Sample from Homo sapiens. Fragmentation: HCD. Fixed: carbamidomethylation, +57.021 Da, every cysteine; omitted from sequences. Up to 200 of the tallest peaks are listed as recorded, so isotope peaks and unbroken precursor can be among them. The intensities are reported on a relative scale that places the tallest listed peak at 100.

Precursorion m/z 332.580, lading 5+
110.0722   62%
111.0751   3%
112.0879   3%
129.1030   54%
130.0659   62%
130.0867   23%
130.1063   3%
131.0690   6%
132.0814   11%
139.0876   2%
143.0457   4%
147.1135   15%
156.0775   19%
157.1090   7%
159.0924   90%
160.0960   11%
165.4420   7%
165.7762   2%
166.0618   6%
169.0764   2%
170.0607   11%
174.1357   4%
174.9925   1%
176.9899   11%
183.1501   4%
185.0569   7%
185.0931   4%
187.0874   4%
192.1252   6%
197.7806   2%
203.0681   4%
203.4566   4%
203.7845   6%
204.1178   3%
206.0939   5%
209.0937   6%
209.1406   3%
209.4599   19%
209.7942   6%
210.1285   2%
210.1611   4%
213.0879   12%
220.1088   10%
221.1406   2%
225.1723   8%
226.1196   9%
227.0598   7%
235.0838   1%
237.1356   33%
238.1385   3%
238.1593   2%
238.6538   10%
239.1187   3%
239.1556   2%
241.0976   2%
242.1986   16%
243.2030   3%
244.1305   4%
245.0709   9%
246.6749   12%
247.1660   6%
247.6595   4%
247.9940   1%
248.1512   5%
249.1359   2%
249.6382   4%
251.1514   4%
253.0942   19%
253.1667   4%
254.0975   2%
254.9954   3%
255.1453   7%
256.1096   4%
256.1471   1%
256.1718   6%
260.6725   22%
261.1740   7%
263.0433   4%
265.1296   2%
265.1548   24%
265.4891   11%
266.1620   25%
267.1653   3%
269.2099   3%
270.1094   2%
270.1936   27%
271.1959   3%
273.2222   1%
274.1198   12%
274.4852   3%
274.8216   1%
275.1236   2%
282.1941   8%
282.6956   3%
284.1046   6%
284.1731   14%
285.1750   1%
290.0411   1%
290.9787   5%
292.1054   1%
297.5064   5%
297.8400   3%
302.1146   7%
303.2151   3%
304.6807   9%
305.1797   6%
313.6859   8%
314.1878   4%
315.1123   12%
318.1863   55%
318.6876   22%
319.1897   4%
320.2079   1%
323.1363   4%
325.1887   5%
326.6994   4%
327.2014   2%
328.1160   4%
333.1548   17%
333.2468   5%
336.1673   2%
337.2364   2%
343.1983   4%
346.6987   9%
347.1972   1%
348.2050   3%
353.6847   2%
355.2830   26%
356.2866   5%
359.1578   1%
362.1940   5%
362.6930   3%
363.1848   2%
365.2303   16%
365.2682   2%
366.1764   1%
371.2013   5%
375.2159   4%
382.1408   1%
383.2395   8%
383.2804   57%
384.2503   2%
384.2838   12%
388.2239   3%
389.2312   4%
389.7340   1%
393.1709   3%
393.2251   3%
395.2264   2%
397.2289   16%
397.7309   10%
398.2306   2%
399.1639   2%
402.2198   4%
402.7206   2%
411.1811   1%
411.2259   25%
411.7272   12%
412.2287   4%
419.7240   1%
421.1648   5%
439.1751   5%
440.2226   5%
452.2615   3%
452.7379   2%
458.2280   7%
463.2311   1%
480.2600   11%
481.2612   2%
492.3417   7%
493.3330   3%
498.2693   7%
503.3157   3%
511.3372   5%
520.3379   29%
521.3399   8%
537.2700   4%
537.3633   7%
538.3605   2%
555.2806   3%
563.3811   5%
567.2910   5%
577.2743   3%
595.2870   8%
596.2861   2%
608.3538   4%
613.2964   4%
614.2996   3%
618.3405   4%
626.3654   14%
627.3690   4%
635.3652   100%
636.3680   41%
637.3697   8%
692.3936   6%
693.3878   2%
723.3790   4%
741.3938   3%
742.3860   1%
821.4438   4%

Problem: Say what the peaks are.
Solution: y1 +K (147.1135); y2 +H (284.1731); y3 +V (383.2395); y3^2+ (192.1252); y4 +K (511.3372); y4^2+ (256.1718); y5 +D (626.3654); y5^2+ (313.6859); y5^3+ (209.4599); y6 +D (741.3938); y6^2+ (371.2013); y7^2+ +P (419.7240); b2 +RI (270.1936); b3 +L (383.2804); b4 +H (520.3379); b4^2+ (260.6725); b5 +D (635.3652); b5^2+ (318.1863); b6 +W (821.4438); b6^2+ (411.2259); b6^3+ (274.4852); y1-H2O (129.1030); y1-NH3 (130.0867); y2-H2O (266.1620); y3-H2O (365.2303); y4-NH3^2+ (247.6595); y5-H2O (608.3538); y5-H2O^2+ (304.6807); y6-H2O (723.3790); y6-H2O^2+ (362.1940); b2-NH3 (253.1667); b3-H2O (365.2682); b4-NH3 (503.3157); b5-NH3 (618.3405); b6-H2O^2+ (402.2198); a2 (242.1986); a3 (355.2830); a4 (492.3417); PD-CO internal (185.0931); VH-CO internal (209.1406); PD internal (213.0879); VH internal (237.1356); DK internal (244.1305); LH internal (251.1514); HD internal (253.0942); DW-CO internal (274.1198); DW internal (302.1146); PDD internal (328.1160); DKV internal (343.1983); DDK internal (359.1578); LHD internal (366.1764); HDW internal (439.1751); DDKV internal (458.2280); DKVH internal (480.2600); PDDKV internal (555.2806); imm(H) (110.0722); imm(R-NH3) (112.0879); imm(W) (159.0924); imm(H) isotope (111.0751); y1-H2O isotope (130.1063); imm(W) isotope (160.0960); y5^3+ isotope (209.7942); y5^3+ 2nd isotope (210.1285); VH internal isotope (238.1385); a2 isotope (243.2030); HD internal isotope (254.0975); b4^2+ isotope (261.1740); y2-H2O isotope (267.1653); b2 isotope (271.1959); b6^3+ isotope (274.8216); DW-CO internal isotope (275.1236); y2 isotope (285.1750); y5-H2O^2+ isotope (305.1797); y5^2+ isotope (314.1878); b5^2+ isotope (318.6876); b5^2+ 2nd isotope (319.1897); a3 isotope (356.2866); y6-H2O^2+ isotope (362.6930); b3 isotope (384.2838); b6-H2O^2+ isotope (402.7206); b6^2+ isotope (411.7272); b6^2+ 2nd isotope (412.2287); DKVH internal isotope (481.2612); b4 isotope (521.3399); y5 isotope (627.3690); b5 isotope (636.3680); b5 2nd isotope (637.3697)

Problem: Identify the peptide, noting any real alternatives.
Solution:
1) RILHDWPDDKVHK, very likely, 90%

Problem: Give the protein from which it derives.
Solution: Probable bifunctional dTTP/UTP pyrophosphatase/methyltransferase protein (ASMTL, O95671), residues 525 to 537.

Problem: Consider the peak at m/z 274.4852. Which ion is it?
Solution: m/z 274.4852 corresponds to b6^3+, i.e. the first 6 residues (RILHDW), charge 3+.